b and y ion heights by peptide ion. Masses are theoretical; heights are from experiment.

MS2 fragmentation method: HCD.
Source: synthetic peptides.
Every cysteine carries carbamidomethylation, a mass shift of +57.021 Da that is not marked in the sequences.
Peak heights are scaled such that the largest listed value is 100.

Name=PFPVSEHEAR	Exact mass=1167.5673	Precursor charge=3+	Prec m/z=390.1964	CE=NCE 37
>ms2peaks
(175.119) 27 <y1>
(245.128) 14 <b2>
(246.156) 45 <y2>
(256.632) 18 <y4++>
(321.154) 2 <y5++>
(364.670) 13 <y6++>
(375.199) 20 <y3>
(414.204) 6 <y7++>
(462.730) 4 <y8++>
(512.258) 42 <y4>
(641.300) 14 <y5>
(728.332) 100 <y6>
(827.401) 39 <y7>
(924.453) 4 <y8>

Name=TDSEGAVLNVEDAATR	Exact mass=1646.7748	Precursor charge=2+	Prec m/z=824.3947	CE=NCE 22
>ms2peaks
(175.119) 4 <y1>
(217.082) 7 <b2>
(276.167) 7 <y2>
(304.114) 3 <b3>
(347.204) 8 <y3>
(418.241) 6 <y4>
(433.157) 9 <b4>
(490.178) 4 <b5>
(533.268) 10 <y5>
(561.215) 31 <b6>
(608.320) 2 <y12++>
(660.284) 49 <b7>
(662.310) 29 <y6>
(672.841) 5 <y13++>
(716.357) 17 <y14++>
(761.379) 21 <y7>
(773.368) 26 <b8>
(773.871) 2 <y15++>
(875.422) 69 <y8>
(887.411) 7 <b9>
(986.479) 11 <b10>
(988.506) 100 <y9>
(1087.574) 50 <y10>
(1115.521) 4 <b11>
(1158.611) 10 <y11>
(1215.633) 24 <y12>
(1230.548) 2 <b12>
(1301.586) 3 <b13>
(1344.675) 2 <y13>
(1372.623) 2 <b14>
(1431.707) 2 <y14>

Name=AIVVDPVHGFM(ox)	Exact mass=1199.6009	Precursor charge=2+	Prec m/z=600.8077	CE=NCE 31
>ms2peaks
(166.053) 15 <y1>
(185.128) 100 <b2>
(284.197) 57 <b3>
(313.122) 2 <y2>
(352.165) 7 <y6++>
(370.143) 3 <y3>
(383.265) 6 <b4>
(409.679) 2 <y7++>
(459.213) 3 <y8++>
(498.292) 3 <b5>
(507.202) 35 <y4>
(508.747) 4 <y9++>
(606.270) 3 <y5>
(703.323) 71 <y6>
(818.350) 76 <y7>
(917.419) 62 <y8>
(1016.487) 46 <y9>
(1035.562) 2 <b10>

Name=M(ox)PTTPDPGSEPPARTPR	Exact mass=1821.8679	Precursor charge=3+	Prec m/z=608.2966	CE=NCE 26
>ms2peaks
(245.095) 12 <b2>
(346.143) 3 <b3>
(397.735) 18 <y7++>
(447.191) 6 <b4>
(582.810) 100 <y11++>
(640.323) 4 <y12++>
(659.271) 6 <b6>
(688.849) 64 <y13++>
(739.373) 19 <y14++>
(789.897) 19 <y15++>
(794.463) 1 <y7>
(838.424) 10 <y16++>
(1029.419) 2 <b10>

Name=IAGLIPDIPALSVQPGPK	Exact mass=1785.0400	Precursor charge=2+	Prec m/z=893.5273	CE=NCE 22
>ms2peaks
(242.150) 7 <b3>
(355.234) 82 <b4>
(398.240) 5 <y4>
(468.318) 84 <b5>
(526.298) 2 <y5>
(565.371) 1 <b6>
(659.872) 26 <y13++>
(680.398) 6 <b7>
(712.399) 2 <y7>
(716.414) 13 <y14++>
(793.482) 17 <b8>
(801.467) 2 <y16++>
(993.573) 31 <y10>
(1106.657) 2 <y11>
(1221.684) 1 <y12>
(1318.737) 100 <y13>
(1431.821) 4 <y14>